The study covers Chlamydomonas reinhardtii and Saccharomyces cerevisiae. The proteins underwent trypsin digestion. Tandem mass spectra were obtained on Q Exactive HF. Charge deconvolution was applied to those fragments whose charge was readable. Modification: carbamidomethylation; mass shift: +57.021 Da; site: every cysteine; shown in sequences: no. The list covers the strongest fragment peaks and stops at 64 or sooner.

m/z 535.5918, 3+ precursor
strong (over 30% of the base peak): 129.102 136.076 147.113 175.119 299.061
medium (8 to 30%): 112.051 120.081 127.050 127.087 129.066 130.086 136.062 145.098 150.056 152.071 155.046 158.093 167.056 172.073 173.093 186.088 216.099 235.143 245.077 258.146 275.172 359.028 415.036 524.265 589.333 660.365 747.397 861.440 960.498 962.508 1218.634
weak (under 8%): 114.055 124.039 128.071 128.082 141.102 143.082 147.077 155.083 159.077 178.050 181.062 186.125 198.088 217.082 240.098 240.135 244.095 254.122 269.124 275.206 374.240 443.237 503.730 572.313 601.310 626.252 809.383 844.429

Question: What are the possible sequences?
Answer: GNNTANATNSANTVQK (99%)

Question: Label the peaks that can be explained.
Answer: y1-H2O+ at 129.102, y1-NH3+ at 130.086, y1+ at 147.113, b2-NH3+ at 155.046, b2+ at 172.073, y2-NH3+ at 258.146, y2+ at 275.172, y3+ at 374.240, y5-NH3+ at 572.313, y5+ at 589.333, b7-NH3+ at 626.252, y6+ at 660.365, y7+ at 747.397, y8-NH3+ at 844.429, y8+ at 861.440, y9+ at 962.508

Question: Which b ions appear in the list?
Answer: b2.

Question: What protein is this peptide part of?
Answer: Suppressor protein STM1 (STM1, P39015, Saccharomyces cerevisiae), residues 245 to 260.

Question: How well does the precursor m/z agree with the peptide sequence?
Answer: Expected m/z 535.5923; deviation -0.9 ppm.